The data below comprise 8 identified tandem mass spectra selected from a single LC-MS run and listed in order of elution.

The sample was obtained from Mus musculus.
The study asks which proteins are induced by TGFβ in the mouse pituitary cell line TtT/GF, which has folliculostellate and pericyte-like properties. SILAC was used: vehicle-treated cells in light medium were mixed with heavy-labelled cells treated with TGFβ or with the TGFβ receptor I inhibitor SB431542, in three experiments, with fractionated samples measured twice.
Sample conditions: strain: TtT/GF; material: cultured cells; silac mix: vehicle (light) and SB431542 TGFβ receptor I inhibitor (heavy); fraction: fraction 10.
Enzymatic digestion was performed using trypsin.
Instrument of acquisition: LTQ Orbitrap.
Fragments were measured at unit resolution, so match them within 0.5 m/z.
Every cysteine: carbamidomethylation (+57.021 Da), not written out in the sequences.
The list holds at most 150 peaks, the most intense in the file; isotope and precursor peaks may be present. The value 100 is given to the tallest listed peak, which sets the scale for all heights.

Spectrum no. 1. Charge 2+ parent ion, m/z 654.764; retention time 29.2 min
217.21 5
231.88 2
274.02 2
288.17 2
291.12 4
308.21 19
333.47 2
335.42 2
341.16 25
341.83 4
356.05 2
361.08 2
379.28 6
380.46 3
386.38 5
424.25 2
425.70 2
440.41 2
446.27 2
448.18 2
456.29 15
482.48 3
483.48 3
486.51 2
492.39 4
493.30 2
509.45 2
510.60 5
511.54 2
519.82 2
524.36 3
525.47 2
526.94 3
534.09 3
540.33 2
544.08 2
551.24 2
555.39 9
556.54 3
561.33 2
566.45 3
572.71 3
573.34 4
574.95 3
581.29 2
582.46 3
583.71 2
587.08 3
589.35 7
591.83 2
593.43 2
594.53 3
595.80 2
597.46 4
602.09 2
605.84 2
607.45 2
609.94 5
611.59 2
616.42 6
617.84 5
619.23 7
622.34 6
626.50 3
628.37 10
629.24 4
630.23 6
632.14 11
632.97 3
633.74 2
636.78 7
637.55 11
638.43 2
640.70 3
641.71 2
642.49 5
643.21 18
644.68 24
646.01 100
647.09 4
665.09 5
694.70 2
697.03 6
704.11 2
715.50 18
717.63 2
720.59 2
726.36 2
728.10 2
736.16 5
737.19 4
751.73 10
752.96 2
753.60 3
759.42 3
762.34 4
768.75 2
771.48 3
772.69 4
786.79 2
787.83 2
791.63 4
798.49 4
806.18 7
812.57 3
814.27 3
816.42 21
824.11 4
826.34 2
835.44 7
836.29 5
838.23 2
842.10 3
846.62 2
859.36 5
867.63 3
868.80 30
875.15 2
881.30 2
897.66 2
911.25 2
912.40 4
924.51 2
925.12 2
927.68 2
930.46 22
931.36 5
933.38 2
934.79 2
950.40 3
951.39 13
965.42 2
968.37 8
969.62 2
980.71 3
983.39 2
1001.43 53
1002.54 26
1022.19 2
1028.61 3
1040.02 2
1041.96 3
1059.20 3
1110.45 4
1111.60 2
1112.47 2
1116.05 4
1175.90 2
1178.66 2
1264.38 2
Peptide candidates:
1) FCANTCVDCR[Label:13C(6)] [99%]
PTMs: a heavy SILAC label on R10; Molecular formula: C44[13C]6H79N17O18S3; Calculated monoisotopic mass: 1307.5152 Da; Intensity explained: 44%; Backbone bonds with an ion: 7 of 9; Protein: Four and a half LIM domains protein 1 (Fhl1, P97447); Protein's organism: Mus musculus; Residues the ladder does not order: F1-C2, C9-R10
Annotated peaks:
341.16  y2
456.29  y3
555.39  y4
715.50  y5
816.42  y6
930.46  y7
1001.43  y8
308.21  b2
379.28  b3
968.37  b8
798.49  y6-H2O
912.40  y7-H2O
835.44  b7-H2O
950.40  b8-H2O
951.39  b8-NH3
1110.45  b9-H2O
646.01  precursor-H2O(2+)
556.54  y4+i
931.36  y7+i
1002.54  y8+i
1111.60  b9-H2O+i

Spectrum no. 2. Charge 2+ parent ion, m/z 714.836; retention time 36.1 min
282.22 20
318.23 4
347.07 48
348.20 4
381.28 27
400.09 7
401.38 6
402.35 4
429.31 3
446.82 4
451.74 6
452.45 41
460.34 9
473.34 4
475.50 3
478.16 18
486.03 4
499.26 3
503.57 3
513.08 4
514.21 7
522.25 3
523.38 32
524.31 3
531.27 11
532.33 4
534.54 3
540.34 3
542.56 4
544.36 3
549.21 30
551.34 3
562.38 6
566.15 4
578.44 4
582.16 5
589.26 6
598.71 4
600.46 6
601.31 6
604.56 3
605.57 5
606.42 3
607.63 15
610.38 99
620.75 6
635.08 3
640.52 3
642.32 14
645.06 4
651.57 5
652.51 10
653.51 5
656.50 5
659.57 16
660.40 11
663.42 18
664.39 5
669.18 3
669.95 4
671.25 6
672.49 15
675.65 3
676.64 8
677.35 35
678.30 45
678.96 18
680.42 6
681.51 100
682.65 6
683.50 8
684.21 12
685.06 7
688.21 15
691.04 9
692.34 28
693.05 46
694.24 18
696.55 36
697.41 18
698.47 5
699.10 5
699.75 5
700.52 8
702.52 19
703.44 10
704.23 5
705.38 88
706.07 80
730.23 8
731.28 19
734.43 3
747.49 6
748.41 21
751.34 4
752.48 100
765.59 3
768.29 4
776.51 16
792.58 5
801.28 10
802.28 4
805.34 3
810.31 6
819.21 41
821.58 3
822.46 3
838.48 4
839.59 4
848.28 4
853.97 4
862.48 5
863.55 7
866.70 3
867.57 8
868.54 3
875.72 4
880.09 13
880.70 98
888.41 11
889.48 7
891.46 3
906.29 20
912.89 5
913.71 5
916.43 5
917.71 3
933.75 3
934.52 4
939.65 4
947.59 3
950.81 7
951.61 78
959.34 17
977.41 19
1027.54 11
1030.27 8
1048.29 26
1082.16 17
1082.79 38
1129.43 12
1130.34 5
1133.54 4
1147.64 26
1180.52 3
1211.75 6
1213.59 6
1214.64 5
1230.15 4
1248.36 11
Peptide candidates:
1) CGEMAQAASAAVTR[Label:13C(6)] [99%]
PTMs: a heavy SILAC label on R14; Molecular formula: C49[13C]6H95N19O21S2; Calculated monoisotopic mass: 1427.6593 Da; Intensity explained: 55%; Backbone bonds with an ion: 11 of 13; Protein: Valine--tRNA ligase (Vars1, Q9Z1Q9); Protein's organism: Mus musculus; Residues the ladder does not order: C1-G2, T13-R14
Annotated peaks:
282.22  y2
381.28  y3
452.45  y4
523.38  y5
610.38  y6
681.51  y7
752.48  y8
880.70  y9
951.61  y10
1082.79  y11
1211.75  y12
347.07  b3
478.16  b4
549.21  b5
677.35  b6
748.41  b7
819.21  b8
906.29  b9
977.41  b10
1048.29  b11
1147.64  b12
663.42  y7-H2O
734.43  y8-H2O
862.48  y9-H2O
460.34  b4-H2O
531.27  b5-H2O
731.28  b7-NH3
801.28  b8-H2O
888.41  b9-H2O
959.34  b10-H2O
1129.43  b12-H2O
705.38  precursor-H2O(2+)
524.31  y5+i
532.33  b5-H2O+i
682.65  y7+i
1130.34  b12-H2O+i

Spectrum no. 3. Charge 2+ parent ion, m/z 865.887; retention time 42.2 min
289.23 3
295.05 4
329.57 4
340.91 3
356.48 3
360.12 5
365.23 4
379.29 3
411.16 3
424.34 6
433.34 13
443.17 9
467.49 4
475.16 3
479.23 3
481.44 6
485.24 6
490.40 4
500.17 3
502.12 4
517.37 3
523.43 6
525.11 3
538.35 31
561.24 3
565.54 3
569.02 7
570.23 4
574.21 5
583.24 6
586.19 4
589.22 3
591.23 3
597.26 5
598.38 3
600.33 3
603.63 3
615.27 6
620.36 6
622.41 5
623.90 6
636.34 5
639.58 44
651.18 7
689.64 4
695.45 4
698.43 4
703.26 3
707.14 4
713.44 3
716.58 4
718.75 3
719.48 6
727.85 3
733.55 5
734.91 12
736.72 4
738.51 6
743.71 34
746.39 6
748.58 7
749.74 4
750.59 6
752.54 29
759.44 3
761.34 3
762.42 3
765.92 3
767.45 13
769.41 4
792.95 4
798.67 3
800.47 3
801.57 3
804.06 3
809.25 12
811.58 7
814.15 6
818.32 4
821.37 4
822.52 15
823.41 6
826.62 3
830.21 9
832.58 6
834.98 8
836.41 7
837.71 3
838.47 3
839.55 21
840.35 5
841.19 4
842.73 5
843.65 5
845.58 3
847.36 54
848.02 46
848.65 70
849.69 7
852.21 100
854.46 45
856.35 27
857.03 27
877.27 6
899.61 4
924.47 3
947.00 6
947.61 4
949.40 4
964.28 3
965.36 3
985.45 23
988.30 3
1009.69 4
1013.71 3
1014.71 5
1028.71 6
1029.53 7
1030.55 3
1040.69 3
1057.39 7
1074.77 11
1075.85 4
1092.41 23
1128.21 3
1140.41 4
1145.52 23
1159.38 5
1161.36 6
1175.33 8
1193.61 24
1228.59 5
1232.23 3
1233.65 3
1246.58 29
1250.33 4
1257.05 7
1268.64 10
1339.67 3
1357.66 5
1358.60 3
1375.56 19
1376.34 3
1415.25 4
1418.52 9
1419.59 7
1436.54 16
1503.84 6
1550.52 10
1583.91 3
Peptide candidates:
1) NIQETCMSQTGWNR[Label:13C(6)] [99%]
PTMs: a heavy SILAC label on R14; Molecular formula: C63[13C]6H109N23O25S2; Calculated monoisotopic mass: 1729.7608 Da; Intensity explained: 30%; Backbone bonds with an ion: 12 of 13; Protein: Glucose-6-phosphate 1-dehydrogenase X (G6pdx, Q00612); Protein's organism: Mus musculus; Residues the ladder does not order: G11-W12
Annotated peaks:
538.35  y4
639.58  y5
767.45  y6
854.46  y7
985.45  y8
1145.52  y9
1246.58  y10
1375.56  y11
752.54  y12(2+)
809.25  y13(2+)
485.24  b4
746.39  b6
1092.41  b9
1193.61  b10
1436.54  b12
1550.52  b13
836.41  y7-H2O
1228.59  y10-H2O
1418.52  b12-H2O
857.03  precursor-H2O(2+)

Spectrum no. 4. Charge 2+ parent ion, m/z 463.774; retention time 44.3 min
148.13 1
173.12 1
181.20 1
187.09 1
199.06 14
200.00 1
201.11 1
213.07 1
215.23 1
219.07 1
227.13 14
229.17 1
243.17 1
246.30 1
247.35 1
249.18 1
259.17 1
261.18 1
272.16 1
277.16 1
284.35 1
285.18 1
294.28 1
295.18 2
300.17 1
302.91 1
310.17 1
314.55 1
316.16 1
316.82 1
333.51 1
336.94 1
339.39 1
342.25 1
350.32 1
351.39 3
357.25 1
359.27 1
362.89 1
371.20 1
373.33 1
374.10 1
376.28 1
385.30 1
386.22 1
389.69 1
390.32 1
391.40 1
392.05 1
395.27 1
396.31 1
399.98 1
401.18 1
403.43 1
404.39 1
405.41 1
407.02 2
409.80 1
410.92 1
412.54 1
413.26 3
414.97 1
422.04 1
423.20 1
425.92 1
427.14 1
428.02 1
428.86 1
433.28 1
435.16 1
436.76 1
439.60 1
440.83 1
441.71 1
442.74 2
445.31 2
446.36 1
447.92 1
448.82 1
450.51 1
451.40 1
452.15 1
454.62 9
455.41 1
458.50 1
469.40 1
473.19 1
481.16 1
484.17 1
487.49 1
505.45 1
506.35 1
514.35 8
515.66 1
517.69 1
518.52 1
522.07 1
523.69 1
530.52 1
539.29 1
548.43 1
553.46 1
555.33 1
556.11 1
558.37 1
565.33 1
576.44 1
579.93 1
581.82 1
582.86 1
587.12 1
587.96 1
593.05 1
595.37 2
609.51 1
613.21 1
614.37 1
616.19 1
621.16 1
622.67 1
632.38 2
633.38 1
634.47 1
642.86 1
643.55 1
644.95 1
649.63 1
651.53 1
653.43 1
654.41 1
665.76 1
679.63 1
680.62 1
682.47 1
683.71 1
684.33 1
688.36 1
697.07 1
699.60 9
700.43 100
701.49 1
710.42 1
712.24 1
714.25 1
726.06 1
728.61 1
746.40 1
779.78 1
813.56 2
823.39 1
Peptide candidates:
1) LIGEYGLR[Label:13C(6)] [99%]
PTMs: a heavy SILAC label on R8; Molecular formula: C36[13C]6H69N11O12; Calculated monoisotopic mass: 925.5328 Da; Intensity explained: 69%; Backbone bonds with an ion: 4 of 7; Protein: Small ribosomal subunit protein uS4 (Rps9, Q6ZWN5); Protein's organism: Mus musculus; Residues the ladder does not order: G3-E4, G6-R8
Annotated peaks:
351.39  y3
514.35  y4
700.43  y6
813.56  y7
227.13  b2
413.26  b4
199.06  a2
454.62  precursor-H2O(2+)
701.49  y6+i

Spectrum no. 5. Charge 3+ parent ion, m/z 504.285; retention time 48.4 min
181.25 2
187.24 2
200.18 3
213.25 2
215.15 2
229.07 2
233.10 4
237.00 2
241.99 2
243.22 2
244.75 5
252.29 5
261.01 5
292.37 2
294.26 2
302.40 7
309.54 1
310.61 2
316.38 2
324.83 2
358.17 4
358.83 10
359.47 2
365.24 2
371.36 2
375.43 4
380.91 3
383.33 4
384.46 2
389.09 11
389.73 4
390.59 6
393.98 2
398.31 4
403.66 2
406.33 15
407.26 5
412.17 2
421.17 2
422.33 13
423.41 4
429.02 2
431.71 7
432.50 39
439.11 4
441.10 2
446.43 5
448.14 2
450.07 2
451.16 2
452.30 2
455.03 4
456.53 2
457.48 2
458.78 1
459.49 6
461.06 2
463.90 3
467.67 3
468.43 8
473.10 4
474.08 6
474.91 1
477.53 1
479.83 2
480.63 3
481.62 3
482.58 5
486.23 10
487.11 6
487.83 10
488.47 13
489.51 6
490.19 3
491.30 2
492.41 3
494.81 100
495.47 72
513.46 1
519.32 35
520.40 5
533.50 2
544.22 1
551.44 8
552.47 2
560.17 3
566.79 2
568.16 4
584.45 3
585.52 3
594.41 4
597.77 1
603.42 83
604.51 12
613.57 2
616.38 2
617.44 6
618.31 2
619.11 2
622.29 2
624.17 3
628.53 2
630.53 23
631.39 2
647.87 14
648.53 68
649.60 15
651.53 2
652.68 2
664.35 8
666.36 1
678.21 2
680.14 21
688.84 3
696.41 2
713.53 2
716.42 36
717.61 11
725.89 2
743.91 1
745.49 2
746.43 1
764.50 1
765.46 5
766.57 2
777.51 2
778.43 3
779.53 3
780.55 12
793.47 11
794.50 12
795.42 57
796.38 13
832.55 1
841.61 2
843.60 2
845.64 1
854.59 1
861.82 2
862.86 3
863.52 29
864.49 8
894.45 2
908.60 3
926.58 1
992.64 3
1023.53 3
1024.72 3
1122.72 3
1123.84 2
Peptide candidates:
1) R[Label:13C(6)]ENLEFIDVHVK[Label:13C(6)] [99%]
PTMs: a heavy SILAC label on R1 and a heavy SILAC label on K12; Molecular formula: C55[13C]12H107N19O20; Calculated monoisotopic mass: 1509.8342 Da; Intensity explained: 48%; Backbone bonds with an ion: 9 of 11; Protein: Leukocyte elastase inhibitor A (Serpinb1a, Q9D154); Protein's organism: Mus musculus; Residues the ladder does not order: R1-N3
Annotated peaks:
252.29  y2
488.47  y4
603.42  y5
716.42  y6
358.83  y6(2+)
863.52  y7
432.50  y7(2+)
992.64  y8
406.33  b3
519.32  b4
648.53  b5
795.42  b6
908.60  b7
1023.53  b8
1122.72  b9
630.53  b10(2+)
680.14  b11(2+)
487.83  y8-H2O(2+)
407.26  b3+i
489.51  y4+i
520.40  b4+i
604.51  y5+i
649.60  b5+i
717.61  y6+i
796.38  b6+i
864.49  y7+i
1024.72  b8+i
1123.84  b9+i

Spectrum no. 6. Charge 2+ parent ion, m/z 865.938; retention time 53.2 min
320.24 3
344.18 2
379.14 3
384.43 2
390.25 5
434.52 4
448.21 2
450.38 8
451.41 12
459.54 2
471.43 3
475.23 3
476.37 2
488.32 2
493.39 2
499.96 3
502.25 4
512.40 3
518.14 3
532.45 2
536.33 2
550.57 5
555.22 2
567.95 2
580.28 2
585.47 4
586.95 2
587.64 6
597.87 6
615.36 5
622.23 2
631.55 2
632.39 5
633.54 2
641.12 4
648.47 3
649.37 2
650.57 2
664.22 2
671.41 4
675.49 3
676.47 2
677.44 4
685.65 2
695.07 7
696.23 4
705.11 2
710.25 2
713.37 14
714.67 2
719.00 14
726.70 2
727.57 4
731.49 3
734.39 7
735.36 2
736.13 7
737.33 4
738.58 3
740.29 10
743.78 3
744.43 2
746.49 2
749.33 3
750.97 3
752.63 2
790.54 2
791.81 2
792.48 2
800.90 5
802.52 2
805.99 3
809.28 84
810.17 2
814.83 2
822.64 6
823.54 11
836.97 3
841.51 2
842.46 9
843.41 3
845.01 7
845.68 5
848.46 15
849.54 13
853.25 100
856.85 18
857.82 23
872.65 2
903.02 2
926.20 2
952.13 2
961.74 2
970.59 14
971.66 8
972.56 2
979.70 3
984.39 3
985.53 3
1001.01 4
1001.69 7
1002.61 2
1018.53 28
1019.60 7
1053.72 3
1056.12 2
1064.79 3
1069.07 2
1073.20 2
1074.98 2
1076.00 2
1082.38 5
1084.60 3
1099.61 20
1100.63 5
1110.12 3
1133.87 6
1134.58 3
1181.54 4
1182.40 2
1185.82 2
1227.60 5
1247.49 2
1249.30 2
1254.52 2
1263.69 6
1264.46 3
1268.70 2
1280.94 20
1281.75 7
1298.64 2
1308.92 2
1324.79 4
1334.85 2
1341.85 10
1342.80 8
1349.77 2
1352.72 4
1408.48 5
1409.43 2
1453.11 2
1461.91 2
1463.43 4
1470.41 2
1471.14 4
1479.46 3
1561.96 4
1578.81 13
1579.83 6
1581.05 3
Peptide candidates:
1) FLENQEQEYVQAVK[Label:13C(6)] [99%]
PTMs: a heavy SILAC label on K14; Molecular formula: C71[13C]6H117N19O26; Calculated monoisotopic mass: 1729.8618 Da; Intensity explained: 31%; Backbone bonds with an ion: 9 of 13; Protein: Annexin A1 (Anxa1, P10107); Protein's organism: Mus musculus; Residues the ladder does not order: F1-E3, Q11-V13
Annotated peaks:
451.41  y4
713.37  y6
842.46  y7
970.59  y8
1099.61  y9
1227.60  y10
1341.85  y11
390.25  b3
632.39  b5
1018.53  b8
1181.54  b9
1280.94  b10
1578.81  b13
532.45  y5-H2O
615.36  b5-NH3
744.43  b6-NH3
1263.69  b10-NH3
856.85  precursor-H2O(2+)
857.82  precursor-NH3(2+)
633.54  b5+i
843.41  y7+i
971.66  y8+i
1019.60  b8+i
1100.63  y9+i
1182.40  b9+i
1281.75  b10+i
1342.80  y11+i
1579.83  b13+i

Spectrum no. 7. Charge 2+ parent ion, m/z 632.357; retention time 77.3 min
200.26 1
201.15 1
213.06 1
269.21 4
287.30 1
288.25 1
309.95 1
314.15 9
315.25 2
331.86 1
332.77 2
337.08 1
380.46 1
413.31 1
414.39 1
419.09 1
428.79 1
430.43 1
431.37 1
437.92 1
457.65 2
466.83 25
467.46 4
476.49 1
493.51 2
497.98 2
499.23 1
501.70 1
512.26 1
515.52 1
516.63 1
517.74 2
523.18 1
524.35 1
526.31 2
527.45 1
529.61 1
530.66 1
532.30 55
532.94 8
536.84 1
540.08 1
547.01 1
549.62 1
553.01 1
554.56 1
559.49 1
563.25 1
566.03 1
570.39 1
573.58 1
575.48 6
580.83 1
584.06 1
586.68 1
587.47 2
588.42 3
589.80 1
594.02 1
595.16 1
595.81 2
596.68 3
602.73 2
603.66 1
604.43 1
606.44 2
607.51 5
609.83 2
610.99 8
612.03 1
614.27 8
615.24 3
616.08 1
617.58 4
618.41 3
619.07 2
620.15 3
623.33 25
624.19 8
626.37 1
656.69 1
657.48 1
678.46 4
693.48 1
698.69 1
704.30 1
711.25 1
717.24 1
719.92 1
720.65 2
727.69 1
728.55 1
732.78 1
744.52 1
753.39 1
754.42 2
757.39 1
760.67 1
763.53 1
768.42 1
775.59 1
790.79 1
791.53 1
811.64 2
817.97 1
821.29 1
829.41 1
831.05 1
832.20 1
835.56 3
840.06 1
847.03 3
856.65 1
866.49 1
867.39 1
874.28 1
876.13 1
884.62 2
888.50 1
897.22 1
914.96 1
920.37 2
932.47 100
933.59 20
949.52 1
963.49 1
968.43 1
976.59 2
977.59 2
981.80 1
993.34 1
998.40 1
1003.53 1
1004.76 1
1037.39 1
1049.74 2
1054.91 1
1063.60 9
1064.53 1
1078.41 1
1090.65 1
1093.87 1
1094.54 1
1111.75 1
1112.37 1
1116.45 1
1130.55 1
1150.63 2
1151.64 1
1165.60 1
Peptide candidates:
1) ISMPDLNLNLK[Label:13C(6)] [99%]
PTMs: a heavy SILAC label on K11; Molecular formula: C49[13C]6H96N14O17S; Calculated monoisotopic mass: 1262.7000 Da; Intensity explained: 57%; Backbone bonds with an ion: 6 of 10; Protein: AHNAK nucleoprotein (Ahnak, E9Q616); Protein's organism: Mus musculus; Residues the ladder does not order: D5-L6, L8-K11
Annotated peaks:
493.51  y4
607.51  y5
835.56  y7
932.47  y8
466.83  y8(2+)
1063.60  y9
532.30  y9(2+)
1150.63  y10
314.15  b3-H2O
754.42  b7-NH3
623.33  precursor-H2O(2+)
933.59  y8+i
1064.53  y9+i
1151.64  y10+i

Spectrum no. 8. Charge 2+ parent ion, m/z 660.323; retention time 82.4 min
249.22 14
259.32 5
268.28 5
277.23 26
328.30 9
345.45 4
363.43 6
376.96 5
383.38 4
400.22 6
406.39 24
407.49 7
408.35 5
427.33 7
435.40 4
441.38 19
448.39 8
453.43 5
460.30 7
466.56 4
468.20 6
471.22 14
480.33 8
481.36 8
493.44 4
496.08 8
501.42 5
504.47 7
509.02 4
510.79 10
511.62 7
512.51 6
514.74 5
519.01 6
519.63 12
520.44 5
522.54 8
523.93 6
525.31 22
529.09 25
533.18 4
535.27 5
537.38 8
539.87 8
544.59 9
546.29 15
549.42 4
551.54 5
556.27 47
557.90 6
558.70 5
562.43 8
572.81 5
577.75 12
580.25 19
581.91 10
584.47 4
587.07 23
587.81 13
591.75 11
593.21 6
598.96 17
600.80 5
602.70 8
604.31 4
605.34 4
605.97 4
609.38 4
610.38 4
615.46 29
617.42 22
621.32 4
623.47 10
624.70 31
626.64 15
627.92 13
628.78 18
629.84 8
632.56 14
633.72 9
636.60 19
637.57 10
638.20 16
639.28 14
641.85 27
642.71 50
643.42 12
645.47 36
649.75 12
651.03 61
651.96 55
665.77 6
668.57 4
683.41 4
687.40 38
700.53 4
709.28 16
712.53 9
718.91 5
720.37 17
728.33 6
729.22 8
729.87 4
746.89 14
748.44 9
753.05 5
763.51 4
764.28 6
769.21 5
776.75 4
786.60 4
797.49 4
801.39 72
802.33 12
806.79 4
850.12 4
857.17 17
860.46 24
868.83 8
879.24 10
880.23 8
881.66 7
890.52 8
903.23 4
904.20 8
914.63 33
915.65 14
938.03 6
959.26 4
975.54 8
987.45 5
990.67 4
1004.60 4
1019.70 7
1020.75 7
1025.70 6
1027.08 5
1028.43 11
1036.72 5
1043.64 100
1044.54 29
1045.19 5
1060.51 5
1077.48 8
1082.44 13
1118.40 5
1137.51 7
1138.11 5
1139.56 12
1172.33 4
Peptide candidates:
1) FEELNMDLFR[Label:13C(6)] [99%]
PTMs: a heavy SILAC label on R10; Molecular formula: C53[13C]6H88N14O18S; Calculated monoisotopic mass: 1318.6323 Da; Intensity explained: 33%; Backbone bonds with an ion: 9 of 9; Protein: Endoplasmic reticulum chaperone BiP (Hspa5, P20029); Protein's organism: Mus musculus; Residues the ladder does not order: none
Annotated peaks:
328.30  y2
441.38  y3
556.27  y4
687.40  y5
801.39  y6
914.63  y7
1043.64  y8
587.07  y9(2+)
277.23  b2
406.39  b3
1139.56  b9
1025.70  y8-H2O
501.42  b4-H2O
615.46  b5-H2O
975.54  b8-NH3
249.22  a2
651.03  precursor-H2O(2+)
407.49  b3+i
802.33  y6+i
915.65  y7+i
1044.54  y8+i